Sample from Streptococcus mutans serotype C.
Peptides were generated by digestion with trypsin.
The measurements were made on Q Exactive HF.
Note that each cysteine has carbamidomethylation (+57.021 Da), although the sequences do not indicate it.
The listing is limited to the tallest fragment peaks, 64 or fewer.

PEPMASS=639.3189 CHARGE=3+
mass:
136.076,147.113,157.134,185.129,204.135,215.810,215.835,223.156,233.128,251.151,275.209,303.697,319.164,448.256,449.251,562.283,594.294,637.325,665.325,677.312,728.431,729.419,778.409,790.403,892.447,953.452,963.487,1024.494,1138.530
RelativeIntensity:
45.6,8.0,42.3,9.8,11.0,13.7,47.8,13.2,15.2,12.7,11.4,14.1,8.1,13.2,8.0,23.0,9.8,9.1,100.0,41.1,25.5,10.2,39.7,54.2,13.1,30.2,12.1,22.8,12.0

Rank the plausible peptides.
1. HIVEDALNAYIN[+0.9840]GDDKK: confident, 99%

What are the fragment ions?
b6	665.325
y7	790.403
imm. Y	136.076
int(AL-CO)	157.134
y6	677.312
b7	778.409
y8	953.452
y5	562.283
y9	1024.494
a2	223.156
b8	892.447
b2	251.151
b9	963.487
y10	1138.530
y2	275.209
b5	594.294
int(AL)	185.129
y1	147.113